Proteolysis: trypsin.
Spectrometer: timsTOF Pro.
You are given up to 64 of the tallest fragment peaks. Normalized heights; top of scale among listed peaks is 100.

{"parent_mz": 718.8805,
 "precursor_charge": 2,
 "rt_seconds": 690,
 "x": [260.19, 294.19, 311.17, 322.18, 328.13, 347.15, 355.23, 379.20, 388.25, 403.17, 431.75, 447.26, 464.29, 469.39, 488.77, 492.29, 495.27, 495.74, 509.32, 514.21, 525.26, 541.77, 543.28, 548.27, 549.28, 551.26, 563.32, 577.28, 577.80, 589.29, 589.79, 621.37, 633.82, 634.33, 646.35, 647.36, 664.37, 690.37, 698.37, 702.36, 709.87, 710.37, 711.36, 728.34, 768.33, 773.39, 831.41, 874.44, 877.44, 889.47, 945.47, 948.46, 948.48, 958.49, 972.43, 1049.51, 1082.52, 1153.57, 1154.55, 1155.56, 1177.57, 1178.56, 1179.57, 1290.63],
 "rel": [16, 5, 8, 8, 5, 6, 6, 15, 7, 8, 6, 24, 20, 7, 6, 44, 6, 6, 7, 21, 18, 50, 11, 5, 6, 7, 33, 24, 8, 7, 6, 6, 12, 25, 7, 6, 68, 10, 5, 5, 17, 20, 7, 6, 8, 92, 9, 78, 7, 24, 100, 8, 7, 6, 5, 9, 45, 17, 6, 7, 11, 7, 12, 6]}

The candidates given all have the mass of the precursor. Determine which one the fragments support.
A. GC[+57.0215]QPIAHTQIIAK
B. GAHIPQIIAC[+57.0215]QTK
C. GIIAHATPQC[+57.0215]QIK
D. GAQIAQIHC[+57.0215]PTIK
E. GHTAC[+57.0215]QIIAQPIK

Select C (GIIAHATPQC[+57.0215]QIK). Looking at matched b and y ions, we get 1 for A, 2 for B, 19 for C, 4 for D and 6 for E.

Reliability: 99%
Ion assignments:
y2	260.19
y3	388.25
y4	548.27
y6	773.39
y7	874.44
y8	945.47
y9	1082.52
y9^2	541.77
y10	1153.57
y10^2	577.28
y11^2	633.82
y12^2	690.37
b4	355.23
b5	492.29
b6	563.32
b7	664.37
b9	889.47
b10	1049.51
b10^2	525.26
b11	1177.57
b11^2	589.29
b12	1290.63
a5	464.29
p-H2O^2	709.87
p-NH3^2	710.37
IAH internal	322.18